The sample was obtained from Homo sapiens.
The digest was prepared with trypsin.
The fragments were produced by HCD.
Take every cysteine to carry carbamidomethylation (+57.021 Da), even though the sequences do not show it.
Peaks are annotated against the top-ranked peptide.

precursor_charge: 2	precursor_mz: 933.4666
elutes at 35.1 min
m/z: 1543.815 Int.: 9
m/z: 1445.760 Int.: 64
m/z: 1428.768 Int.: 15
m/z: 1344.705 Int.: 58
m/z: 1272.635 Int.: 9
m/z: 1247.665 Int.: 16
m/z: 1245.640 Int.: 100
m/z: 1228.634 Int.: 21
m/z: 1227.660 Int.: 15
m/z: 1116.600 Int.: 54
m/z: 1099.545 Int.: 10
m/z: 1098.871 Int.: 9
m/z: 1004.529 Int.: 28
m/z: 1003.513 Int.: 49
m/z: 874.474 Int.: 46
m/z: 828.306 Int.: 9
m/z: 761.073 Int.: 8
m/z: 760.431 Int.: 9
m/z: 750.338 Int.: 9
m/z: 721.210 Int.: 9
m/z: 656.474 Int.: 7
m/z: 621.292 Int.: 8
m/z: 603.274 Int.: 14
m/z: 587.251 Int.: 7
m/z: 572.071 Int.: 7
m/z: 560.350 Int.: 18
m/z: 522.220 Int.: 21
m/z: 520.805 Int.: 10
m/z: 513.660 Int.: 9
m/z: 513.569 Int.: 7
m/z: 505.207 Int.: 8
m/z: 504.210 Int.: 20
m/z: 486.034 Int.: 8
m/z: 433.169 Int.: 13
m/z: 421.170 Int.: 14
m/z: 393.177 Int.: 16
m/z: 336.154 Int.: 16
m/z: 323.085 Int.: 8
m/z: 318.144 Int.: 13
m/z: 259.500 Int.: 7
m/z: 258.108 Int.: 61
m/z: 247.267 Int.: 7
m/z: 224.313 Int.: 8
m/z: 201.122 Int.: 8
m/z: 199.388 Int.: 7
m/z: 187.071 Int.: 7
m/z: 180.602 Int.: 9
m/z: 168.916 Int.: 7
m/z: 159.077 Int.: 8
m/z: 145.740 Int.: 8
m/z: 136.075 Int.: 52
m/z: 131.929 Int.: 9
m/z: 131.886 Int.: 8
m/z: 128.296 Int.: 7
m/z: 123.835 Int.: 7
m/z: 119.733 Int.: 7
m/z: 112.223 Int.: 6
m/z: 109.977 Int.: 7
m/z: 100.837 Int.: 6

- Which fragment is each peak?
  136.075: immonium Y; 159.077: a2; 187.071: b2; 201.122: y2-NH3; 258.108: b3; 318.144: internal AYT-H2O; 336.154: internal AYT; 393.177: a4; 421.170: b4; 504.210: b5-H2O; 522.220: b5; 560.350: y5; 603.274: b6-H2O; 621.292: b6; 750.338: b7; 760.431: y7; 874.474: y8; 1003.513: y9; 1116.600: y10; 1245.640: y11; 1344.705: y12; 1445.760: y13

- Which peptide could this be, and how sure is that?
  #1 ADAYTVELENAESRVAK 0.99